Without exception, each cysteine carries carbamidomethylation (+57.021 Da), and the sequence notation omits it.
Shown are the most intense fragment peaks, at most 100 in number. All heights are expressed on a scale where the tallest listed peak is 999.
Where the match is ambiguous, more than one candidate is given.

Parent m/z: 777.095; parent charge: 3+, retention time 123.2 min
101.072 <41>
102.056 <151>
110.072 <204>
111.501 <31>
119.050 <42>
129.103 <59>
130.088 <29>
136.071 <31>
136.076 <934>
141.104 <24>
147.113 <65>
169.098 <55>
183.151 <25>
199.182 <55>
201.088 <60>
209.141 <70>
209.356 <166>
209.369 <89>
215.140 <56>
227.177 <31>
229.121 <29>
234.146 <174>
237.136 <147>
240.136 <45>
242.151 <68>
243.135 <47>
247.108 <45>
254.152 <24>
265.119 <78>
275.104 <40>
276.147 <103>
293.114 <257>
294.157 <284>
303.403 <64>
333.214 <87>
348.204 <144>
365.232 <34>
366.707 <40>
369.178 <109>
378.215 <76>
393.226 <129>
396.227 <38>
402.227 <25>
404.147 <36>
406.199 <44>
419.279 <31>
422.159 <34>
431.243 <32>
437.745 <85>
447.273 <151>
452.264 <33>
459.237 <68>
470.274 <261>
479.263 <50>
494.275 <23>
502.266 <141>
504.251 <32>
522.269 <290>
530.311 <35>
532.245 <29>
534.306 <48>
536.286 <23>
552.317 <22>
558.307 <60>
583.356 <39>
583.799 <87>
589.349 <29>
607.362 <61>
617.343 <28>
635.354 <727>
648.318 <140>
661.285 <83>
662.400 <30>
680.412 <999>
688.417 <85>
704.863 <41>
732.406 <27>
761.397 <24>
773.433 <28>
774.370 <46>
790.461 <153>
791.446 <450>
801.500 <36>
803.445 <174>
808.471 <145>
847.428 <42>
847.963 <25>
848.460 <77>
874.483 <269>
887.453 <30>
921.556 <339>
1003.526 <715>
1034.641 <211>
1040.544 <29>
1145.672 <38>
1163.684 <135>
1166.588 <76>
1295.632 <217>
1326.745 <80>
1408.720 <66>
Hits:
* GVHVEIPAAEYELLQPIHVSK, very strong
Monoisotopic mass: 2328.2478 Da
Share of listed intensity explained: 89%
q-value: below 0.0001
From protein: Electron transfer flavoprotein subunit beta (Etfb, Q8MR58)
Protein positions: 85-105
Taxon: Drosophila melanogaster
Neutral mass: 2328.263 Da
Identified fragments:
imm. Q	101.072
imm. E	102.056
imm. H	110.072
a(2)	129.103
y(1)-NH3	130.088
imm. Y	136.076
int. PA-CO	141.104
y(1)	147.113
int. PA	169.098
int. LL-CO	199.182
int. AE	201.088
int. VH-CO	209.141
int. EI-CO	215.140
int. LL	227.177
int. VE	229.121
y(2)	234.146
int. VH	237.136
int. PAA	240.136
int. LQ	242.151
int. EI	243.135
int. EY-CO	265.119
int. EY-H2O	275.104
b(3)-H2O	276.147
int. EY	293.114
b(3)	294.157
y(3)	333.214
int. PIH	348.204
a(4)	365.232
b(7) 2+	366.707
int. PAAE	369.178
b(4)	393.226
y(7)-NH3 2+	396.227
b(8) 2+	402.227
int. EYE-H2O	404.147
int. YEL	406.199
int. EYE	422.159
b(9) 2+	437.745
int. PIHV	447.273
y(4)-H2O	452.264
y(4)	470.274
int. HVEI	479.263
a(5)	494.275
b(10) 2+	502.266
b(5)	522.269
int. PAAEY	532.245
int. PIHVS	534.306
y(5)	583.356
b(11) 2+	583.799
a(6)	607.362
b(6)-H2O	617.343
b(6)	635.354
b(12) 2+	648.318
int. PAAEYE	661.285
y(6)-H2O	662.400
y(6)	680.412
b(13) 2+	704.863
b(7)	732.406
y(7)-H2O	790.461
y(7)-NH3	791.446
b(8)	803.445
y(7)	808.471
y(15) 2+	847.963
b(9)	874.483
y(8)	921.556
b(10)	1003.526
y(9)	1034.641
y(10)-H2O	1145.672
y(10)	1163.684
b(11)	1166.588
b(12)	1295.632
y(11)	1326.745
b(13)	1408.720

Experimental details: The biological material was derived from Drosophila melanogaster. Peptides were produced with trypsin as the protease. Fragmentation mode: HCD.